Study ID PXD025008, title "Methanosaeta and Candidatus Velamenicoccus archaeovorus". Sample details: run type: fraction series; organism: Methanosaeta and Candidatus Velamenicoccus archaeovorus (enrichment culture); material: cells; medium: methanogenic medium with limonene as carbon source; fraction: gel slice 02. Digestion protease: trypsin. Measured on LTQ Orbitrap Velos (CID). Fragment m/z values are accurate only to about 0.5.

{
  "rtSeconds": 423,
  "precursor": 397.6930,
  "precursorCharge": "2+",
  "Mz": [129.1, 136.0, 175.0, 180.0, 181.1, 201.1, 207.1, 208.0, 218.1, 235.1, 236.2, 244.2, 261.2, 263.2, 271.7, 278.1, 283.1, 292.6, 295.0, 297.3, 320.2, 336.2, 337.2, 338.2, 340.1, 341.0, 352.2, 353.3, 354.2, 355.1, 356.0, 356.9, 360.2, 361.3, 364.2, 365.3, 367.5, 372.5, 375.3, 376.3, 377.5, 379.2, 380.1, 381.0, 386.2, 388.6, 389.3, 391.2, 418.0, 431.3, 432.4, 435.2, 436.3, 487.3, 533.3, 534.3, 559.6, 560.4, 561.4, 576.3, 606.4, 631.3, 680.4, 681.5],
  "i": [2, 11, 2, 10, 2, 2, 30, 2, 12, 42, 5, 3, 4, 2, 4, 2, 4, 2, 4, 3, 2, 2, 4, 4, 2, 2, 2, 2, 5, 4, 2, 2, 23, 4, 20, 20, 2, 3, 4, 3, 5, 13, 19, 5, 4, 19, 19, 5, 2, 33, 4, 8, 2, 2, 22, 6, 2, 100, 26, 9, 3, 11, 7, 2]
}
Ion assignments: {"y3 +GQR": 360.2, "y4 +A": 431.3, "y5 +E": 560.4, "y6 +A": 631.3, "b2 +YA": 235.1, "b3 +E": 364.2, "b4 +A": 435.2, "a2": 207.1, "a3": 336.2, "precursor-H2O²⁺": 388.6, "y3 13C": 361.3, "y4 13C": 432.4, "b4 13C": 436.3, "y5 13C": 561.4}
What it could be: {"YAEAGQR": "98%"}
Chemical formula: C33H51N11O12; Precursor error: -0.5 ppm; Intensity explained: 55%; Backbone bonds with an ion: 4 of 6; Neutral mass: 793.371 Da; Order not fixed by the main ion series: G5-R7